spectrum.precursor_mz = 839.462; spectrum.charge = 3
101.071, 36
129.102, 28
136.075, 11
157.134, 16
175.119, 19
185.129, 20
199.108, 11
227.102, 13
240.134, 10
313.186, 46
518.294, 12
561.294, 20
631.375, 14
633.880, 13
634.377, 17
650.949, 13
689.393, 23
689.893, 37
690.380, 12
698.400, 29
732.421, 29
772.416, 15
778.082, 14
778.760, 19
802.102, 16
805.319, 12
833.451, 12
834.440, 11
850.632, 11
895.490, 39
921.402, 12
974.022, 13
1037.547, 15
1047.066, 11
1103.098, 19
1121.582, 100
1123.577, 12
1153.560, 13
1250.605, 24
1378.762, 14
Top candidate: LAQIQQAKKEKEPEYTLLTER
Conf.: 90%
Modifications: none
Formula: C111H186N30O36
Monoisotopic mass: 2515.3646 Da
Explained intensity: 69%
Bond coverage: 9 of 20
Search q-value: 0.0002
Protein match: Double-stranded RNA-binding protein Staufen homolog 1 (STAU1, O95793)
Species: Homo sapiens
Explained peaks:
- 175.119: y1
- 518.294: y4
- 631.375: y5
- 732.421: y6
- 895.490: y7
- 1121.582: y9
- 561.294: y9^2
- 778.082: y19^3
- 185.129: b2
- 313.186: b3
- 633.880: b11^2
- 698.400: b12^2
- 1037.547: y17-NH3^2
- 1378.762: b12-NH3
- 689.393: b12-H2O^2
- 689.893: b12-NH3^2
- 157.134: a2
- 833.451: precursor-H2O^3
- 199.108: int EP-CO
- 227.102: int EP
- 101.071: immonium Q
- 136.075: immonium Y
- 634.377: b11^2+i

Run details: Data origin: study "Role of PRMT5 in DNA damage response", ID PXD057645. Organism of origin: Homo sapiens. The digest was prepared with trypsin. Precursors were fragmented using HCD; instrument: Orbitrap Exploris 240.